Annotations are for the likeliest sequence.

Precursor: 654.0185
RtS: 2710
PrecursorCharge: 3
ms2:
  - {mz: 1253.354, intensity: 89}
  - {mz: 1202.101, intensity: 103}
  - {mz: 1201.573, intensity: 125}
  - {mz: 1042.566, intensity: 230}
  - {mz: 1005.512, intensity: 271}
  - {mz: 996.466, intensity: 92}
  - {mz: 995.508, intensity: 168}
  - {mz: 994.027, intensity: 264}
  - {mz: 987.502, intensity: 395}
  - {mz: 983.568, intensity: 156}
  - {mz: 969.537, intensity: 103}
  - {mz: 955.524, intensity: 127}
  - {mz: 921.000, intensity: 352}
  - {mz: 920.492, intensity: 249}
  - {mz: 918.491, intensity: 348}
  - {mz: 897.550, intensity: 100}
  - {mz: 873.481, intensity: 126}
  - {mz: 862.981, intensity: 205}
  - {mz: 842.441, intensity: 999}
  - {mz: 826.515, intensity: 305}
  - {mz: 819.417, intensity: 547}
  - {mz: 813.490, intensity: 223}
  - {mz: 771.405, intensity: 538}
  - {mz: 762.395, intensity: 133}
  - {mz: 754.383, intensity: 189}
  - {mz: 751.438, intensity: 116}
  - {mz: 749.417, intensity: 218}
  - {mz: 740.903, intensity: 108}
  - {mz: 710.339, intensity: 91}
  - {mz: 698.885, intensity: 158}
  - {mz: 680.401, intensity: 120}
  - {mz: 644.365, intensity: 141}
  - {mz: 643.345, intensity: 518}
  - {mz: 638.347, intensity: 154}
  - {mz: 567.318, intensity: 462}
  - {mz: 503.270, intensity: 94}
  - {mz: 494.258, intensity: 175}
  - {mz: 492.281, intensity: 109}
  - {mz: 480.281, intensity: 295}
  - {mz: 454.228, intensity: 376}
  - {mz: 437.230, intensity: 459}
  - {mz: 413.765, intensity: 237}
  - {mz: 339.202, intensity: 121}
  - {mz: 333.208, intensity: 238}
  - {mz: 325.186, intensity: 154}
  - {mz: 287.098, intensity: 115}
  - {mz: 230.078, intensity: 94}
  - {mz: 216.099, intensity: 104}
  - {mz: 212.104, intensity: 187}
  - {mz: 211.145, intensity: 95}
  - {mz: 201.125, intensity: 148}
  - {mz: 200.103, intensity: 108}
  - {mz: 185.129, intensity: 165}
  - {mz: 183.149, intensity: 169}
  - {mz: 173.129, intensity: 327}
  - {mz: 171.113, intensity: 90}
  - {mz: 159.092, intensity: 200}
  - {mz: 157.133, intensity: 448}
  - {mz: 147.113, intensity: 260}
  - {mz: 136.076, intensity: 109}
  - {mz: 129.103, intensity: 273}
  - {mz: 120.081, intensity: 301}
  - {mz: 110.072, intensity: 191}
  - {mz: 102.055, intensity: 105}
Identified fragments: 147.113 = y1 +K, 480.281 = y4 +FSV, 643.345 = y5 +Y, 771.405 = y6 +Q, 842.441 = y7 +A, 955.524 = y8 +L, 1042.566 = y9 +S, 437.230 = b3 +WLH, 762.395 = b6 +PDI, 819.417 = b7 +G, 918.491 = b8 +V, 1005.512 = b9 +S, 129.103 = y1-18, 754.383 = y6-17, 987.502 = b9-18, 494.258 = b9-18^2, 157.133 = int(LA-28), 171.113 = int(IG), 173.129 = int(SL-28), 185.129 = int(LA), 200.103 = int(AQ), 201.125 = int(SL), 110.072 = imm H, 120.081 = imm F, 136.076 = imm Y, 159.092 = imm W
First choice: WLHPDIGVSLAQYFSVK - 99%
Chemical formula: C94H138N22O24
Calculated mass: 1959.0254 Da
Bonds covered: 10 of 16
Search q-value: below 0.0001

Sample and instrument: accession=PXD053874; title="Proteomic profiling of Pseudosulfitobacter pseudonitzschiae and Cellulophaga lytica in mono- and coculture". Organisms in this study: Cellulophaga lytica and Pseudosulfitobacter pseudonitzschiae. Conditions of this sample: material: cells from agar colonies; medium: RMAR agar (1.2% agar). Protease: trypsin. Spectra were recorded on Orbitrap Exploris 480 using HCD fragmentation.